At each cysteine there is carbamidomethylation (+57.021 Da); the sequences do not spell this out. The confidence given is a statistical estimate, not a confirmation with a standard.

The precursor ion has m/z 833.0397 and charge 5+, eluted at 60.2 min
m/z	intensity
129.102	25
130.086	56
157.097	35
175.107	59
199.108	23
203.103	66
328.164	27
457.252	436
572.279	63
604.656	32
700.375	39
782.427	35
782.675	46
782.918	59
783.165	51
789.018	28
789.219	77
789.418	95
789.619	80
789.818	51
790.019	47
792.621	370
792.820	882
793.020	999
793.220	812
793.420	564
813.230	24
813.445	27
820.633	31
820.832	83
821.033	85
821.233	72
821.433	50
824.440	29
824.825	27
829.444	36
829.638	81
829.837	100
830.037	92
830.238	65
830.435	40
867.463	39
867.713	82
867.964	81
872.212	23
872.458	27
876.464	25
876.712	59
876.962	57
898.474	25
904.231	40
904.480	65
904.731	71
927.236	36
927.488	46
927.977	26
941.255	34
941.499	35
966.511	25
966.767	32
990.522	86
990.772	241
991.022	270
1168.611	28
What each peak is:
mz,ion
793.020,y33(5+) iso2
792.820,y33(5+) iso1
793.220,y33(5+) iso3
457.252,y4
792.621,y33(5+)
829.837,p-17(5+) iso1
830.037,p-17(5+) iso2
829.638,p-17(5+)
203.103,b2
830.238,p-17(5+) iso3
572.279,y5
175.107,a2
782.918,y13-17(2+)
700.375,y6
829.444,p-18(5+)
782.427,y13-18(2+)
604.656,y15(3+)
Possible sequences: {"TTPTFFPKDILTLRLDVMMETENRLHFTIKDPANR": "possible, 60%"}
Observed mass: 4160.162 Da

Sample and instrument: Organism: Homo sapiens. The digesting enzyme was trypsin. For these spectra the fragmentation method was HCD.